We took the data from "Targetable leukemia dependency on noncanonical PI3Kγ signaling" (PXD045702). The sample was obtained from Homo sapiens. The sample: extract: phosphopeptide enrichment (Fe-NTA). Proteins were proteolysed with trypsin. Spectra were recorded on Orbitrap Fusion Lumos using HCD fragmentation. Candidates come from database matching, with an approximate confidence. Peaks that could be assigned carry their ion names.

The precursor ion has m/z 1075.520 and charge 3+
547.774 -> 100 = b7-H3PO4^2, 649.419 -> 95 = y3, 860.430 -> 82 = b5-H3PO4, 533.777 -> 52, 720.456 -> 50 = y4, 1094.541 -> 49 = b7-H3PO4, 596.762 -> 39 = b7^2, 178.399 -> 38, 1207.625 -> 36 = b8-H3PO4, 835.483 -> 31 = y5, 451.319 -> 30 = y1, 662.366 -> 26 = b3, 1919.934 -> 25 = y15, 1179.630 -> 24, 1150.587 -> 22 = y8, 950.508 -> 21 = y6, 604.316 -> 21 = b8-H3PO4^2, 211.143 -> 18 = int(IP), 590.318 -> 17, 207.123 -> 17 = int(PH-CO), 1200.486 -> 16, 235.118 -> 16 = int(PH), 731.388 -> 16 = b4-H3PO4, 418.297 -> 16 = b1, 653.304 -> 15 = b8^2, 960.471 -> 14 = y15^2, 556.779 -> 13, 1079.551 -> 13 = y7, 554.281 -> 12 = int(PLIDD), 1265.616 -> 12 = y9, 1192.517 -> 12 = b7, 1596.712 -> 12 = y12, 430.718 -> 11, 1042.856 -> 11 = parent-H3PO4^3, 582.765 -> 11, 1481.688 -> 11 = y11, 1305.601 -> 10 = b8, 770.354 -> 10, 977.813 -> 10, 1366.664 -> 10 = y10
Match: [+304.2071]-IEDS[+79.9663]EPHIPLIDDTDAEDDAPTK[+304.2071], 0.99
Modified residues: a TMTpro tag on the N-terminus, phosphorylation on S4 and a TMTpro tag on K23 | Chemical formula: C123[13C]14H217N28[15N]4O54P | Calculated monoisotopic mass: 3223.5307 Da | Explained intensity: 81% | Bonds covered: 15 of 22 | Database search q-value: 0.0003 | Source protein: Plasma membrane calcium-transporting ATPase 1 (ATP2B1, P20020) | Neutral mass: 3223.538 Da | Order not shown by the fragments: E2-D3, S4-H7, P9-I11, P21-T22